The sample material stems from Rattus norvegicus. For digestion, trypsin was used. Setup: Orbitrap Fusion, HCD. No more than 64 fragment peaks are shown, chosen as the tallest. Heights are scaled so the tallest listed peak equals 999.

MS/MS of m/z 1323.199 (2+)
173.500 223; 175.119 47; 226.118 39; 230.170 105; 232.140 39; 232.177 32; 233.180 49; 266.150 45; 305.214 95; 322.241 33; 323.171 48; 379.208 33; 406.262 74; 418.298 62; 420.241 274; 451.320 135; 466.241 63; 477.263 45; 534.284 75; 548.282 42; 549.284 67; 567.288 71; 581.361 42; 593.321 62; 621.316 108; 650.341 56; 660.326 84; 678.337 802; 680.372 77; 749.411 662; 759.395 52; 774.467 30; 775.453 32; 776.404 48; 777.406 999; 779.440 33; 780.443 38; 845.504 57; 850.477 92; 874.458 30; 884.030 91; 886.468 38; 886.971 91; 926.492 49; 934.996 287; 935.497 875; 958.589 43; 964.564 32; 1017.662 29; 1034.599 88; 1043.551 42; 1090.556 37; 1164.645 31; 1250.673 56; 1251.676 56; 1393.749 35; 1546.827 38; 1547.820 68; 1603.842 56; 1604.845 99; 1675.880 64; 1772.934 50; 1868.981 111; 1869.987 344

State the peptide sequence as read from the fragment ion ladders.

The neutral mass of the precursor (m/z 1323.199, 2+) is 2644.383 Da.

y series | from C-terminus | start H2O + H+ (19.018):
y1 175.119: +156.101 = R
y2 232.140: +57.021 = G
y3 379.208: +147.068 = F
y4 466.241: +87.033 = S
y5 567.288: +101.047 = T
y6 680.372: +113.084 = L/I
y7 779.440: +99.068 = V
y8 850.477: +71.037 = A
y10 1034.599: +184.122 = maybe A + L/I; order not shown
y12 1250.673: +216.074 = maybe D + T, or E + S; order not shown
y? 1546.827: +296.154 = unidentified residues
y? 1603.842: +57.015 = G
y? 1868.981: +265.139 = unidentified residues
Beyond the last y ion, up to the whole peptide (MH+): 776.41 = unidentified residues

b series, N-terminal residue first, counted from a proton (1.007):
b1 420.241: +419.234 = D with the terminal +304.21
b2 477.263: +57.022 = G
b3 534.284: +57.021 = G
b4 621.316: +87.032 = S
b5 678.337: +57.021 = G
b6 777.406: +99.069 = V
b7 874.458: +97.052 = P

b 874.458 plus y 1603.842 differs from the neutral mass plus two protons by 168.10 = maybe A + P; order not shown

Partial sequence: (+304.21)-DGGSGVP{168.10}G{296.154}{216.074}{184.122}AVLTSFGR. I and L are not distinguished.

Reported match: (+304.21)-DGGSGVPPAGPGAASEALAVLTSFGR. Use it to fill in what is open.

The gap of 168.10 is PA, calculated 168.090.
The gap of 296.154 is PGAA, calculated 296.148.
The gap of 216.074 is SE, calculated 216.075.
The gap of 184.122 is AL, calculated 184.121.
The whole peptide comes to 2644.378 Da, against 2644.383 measured.

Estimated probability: 99%
Peak labels: 175.119 is y1, 226.118 is internal PAG, 232.140 is y2, 266.150 is internal PPA, 305.214 is whole tag, 323.171 is internal PPAG, 379.208 is y3, 420.241 is b1, 466.241 is y4, 477.263 is b2, 534.284 is b3, 567.288 is y5, 593.321 is a4, 621.316 is b4, 650.341 is a5, 660.326 is b5-H2O, 678.337 is b5, 680.372 is y6, 749.411 is a6, 759.395 is b6-H2O, 777.406 is b6, 779.440 is y7, 850.477 is y8, 874.458 is b7, 886.468 is y19++, 926.492 is y20-NH3++, 934.996 is y20++, 1034.599 is y10, 1250.673 is y12, 1251.676 is y12 iso1, 1546.827 is y16, 1547.820 is y16 iso1, 1603.842 is y17, 1604.845 is y17 iso1, 1868.981 is y20